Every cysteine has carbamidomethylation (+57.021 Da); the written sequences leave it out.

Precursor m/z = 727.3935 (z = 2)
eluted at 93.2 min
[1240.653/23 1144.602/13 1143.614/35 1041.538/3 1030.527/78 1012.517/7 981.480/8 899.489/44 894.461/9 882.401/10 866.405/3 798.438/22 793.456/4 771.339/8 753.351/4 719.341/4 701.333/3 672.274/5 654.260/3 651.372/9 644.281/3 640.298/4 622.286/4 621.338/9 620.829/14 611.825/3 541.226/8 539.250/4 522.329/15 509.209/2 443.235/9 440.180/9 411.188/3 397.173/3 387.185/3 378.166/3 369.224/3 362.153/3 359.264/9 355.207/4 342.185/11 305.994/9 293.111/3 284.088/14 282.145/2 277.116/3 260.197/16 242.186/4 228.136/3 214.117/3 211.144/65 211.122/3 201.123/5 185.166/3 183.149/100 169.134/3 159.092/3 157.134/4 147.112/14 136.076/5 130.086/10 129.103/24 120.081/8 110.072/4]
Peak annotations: 147.112 = y1 | 260.197 = y2 | 359.264 = y3 | 522.329 = y4 | 651.372 = y5 | 798.438 = y6 | 899.489 = y7 | 1030.527 = y8 | 1143.614 = y9 | 1240.653 = y10 | 620.829 = y10²⁺ | 214.117 = b3 | 129.103 = y1-H2O | 130.086 = y1-NH3 | 242.186 = y2-H2O | 1012.517 = y8-H2O | 611.825 = y10-H2O²⁺ | 183.149 = internal PL-CO | 211.144 = internal PL | 277.116 = internal FE | 293.111 = internal EY | 342.185 = internal PLM | 378.166 = internal TFE | 440.180 = internal FEY | 443.235 = internal PLMT | 509.209 = internal MTFE | 539.250 = internal FEYV | 541.226 = internal TFEY | 719.341 = internal PLMTFE | 120.081 = Imm-F | 136.076 = Imm-Y
Putative peptide: GGVPLMTFEYVLK
Estimated probability: 99%
Alternatives: nothing close
Modified residues: none
Monoisotopic mass: 1452.7687 Da
Intensity explained: 77%
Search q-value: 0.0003
Residues the ladder does not order: G1-V3

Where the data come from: The sample was sourced from Clostridioides difficile 630. Conditions of this sample: strain: 630; material: spores; extract: total spore proteins, urea 8 M. Protein cleavage by trypsin. Spectra were acquired by HCD fragmentation; the instrument was Q Exactive HF.